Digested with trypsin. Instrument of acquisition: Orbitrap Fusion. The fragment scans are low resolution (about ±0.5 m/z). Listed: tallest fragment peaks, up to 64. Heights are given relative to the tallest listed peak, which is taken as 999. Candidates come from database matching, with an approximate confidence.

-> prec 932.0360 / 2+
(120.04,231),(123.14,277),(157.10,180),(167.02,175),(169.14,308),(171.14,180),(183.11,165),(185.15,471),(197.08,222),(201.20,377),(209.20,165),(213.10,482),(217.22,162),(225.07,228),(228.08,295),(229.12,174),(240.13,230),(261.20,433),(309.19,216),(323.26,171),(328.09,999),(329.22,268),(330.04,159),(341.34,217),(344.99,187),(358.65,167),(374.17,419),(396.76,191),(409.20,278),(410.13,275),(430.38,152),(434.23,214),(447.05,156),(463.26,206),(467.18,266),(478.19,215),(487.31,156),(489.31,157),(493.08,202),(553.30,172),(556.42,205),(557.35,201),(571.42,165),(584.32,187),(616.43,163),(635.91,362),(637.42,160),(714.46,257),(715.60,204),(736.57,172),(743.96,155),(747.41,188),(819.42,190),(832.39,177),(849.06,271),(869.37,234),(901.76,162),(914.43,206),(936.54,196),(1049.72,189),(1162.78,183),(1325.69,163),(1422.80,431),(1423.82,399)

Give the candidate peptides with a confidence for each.
VLDIPYLLSIQLNSFK
Confidence in the match: firm, 99%

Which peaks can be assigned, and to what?
ion	m/z
y6+	736.57
y8+	936.54
y9+	1049.72
y10+	1162.78
y11+	1325.69
y12+	1422.80
b2+	213.10
b3+	328.09
y4-NH3+	478.19
y7-NH3+	832.39
a2+	185.15
immonium F	120.04
y12+ isotope	1423.82

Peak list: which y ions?
y6, y8, y9, y10, y11 and y12.

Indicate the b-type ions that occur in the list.
b2 and b3.

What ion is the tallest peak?
m/z: 328.09 | Ion: b3+ | Description: the first 3 residues (VLD), charge 1+